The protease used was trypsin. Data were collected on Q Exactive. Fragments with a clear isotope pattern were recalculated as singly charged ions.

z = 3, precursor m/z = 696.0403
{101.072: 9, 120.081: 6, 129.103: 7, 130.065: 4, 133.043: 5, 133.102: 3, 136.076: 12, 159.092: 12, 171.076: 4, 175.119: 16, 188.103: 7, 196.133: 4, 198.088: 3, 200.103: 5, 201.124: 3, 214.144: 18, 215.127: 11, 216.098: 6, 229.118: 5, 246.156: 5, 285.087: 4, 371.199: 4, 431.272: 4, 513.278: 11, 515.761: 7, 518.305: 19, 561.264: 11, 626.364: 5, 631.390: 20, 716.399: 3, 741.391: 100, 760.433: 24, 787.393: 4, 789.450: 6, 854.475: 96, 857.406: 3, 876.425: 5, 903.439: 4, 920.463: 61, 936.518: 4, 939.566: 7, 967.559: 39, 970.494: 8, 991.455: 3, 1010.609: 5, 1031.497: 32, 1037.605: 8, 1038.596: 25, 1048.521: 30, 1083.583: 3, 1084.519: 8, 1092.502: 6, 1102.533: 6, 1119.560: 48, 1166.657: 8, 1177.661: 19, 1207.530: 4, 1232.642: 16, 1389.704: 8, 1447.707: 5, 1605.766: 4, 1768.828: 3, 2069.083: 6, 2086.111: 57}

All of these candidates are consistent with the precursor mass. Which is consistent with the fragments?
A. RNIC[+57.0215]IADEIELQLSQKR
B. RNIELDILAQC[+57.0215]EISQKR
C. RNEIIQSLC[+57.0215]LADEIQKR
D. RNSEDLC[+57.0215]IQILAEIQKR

Answer: B
Totals of matched b and y ions: 4 for A, 17 for B, 4 for C and 2 for D.

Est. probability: 99%
Fragment annotation: Imm-Q = 101.072 | Imm-C(cam) = 133.043 | y1 = 175.119 | internal SQ-CO = 188.103 | internal SQ-H2O = 198.088 | internal AQ = 200.103 | internal IS = 201.124 | internal SQ = 216.098 | internal LD = 229.118 | b6^2 = 371.199 | y3 = 431.272 | b4 = 513.278 | y8-H2O^2 = 515.761 | y4 = 518.305 | b5 = 626.364 | y5 = 631.390 | b6 = 741.391 | y6 = 760.433 | b7 = 854.475 | y7-NH3 = 903.439 | y7 = 920.463 | a8 = 939.566 | b8 = 967.559 | y8-NH3 = 1031.497 | b9 = 1038.596 | y8 = 1048.521 | y9-NH3 = 1102.533 | y9 = 1119.560 | b10 = 1166.657 | y10 = 1232.642 | parent = 2086.111